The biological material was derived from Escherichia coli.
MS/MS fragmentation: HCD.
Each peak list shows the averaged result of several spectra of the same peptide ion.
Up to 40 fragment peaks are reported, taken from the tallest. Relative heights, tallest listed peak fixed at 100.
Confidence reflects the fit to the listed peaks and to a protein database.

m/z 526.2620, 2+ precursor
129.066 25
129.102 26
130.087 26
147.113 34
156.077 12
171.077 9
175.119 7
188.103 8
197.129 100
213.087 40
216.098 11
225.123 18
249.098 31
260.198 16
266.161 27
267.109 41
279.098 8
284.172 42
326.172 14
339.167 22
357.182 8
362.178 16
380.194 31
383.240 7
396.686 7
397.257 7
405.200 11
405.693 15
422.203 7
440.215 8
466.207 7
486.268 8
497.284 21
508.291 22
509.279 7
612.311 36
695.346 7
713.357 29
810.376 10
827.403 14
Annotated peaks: 129.102 [y1-H2O], 130.087 [y1-NH3], 147.113 [y1], 188.103 [internal NT-CO], 197.129 [a2], 216.098 [internal NT], 225.123 [b2], 266.161 [y2-H2O], 284.172 [y2], 339.167 [b3], 357.182 [y6^2+], 383.240 [y3], 405.200 [y7-H2O^2+], 405.693 [y7-NH3^2+], 422.203 [b4-H2O], 440.215 [b4], 466.207 [internal DNVH], 497.284 [y4], 612.311 [y5], 695.346 [y6-H2O], 713.357 [y6], 810.376 [y7-NH3], 827.403 [y7]
Best match: Q[Gln->pyro-Glu]INTDNVHK [99%]
Formula: C44H70N14O16
Monoisotopic mass: 1050.5094 Da
Matched intensity: 62%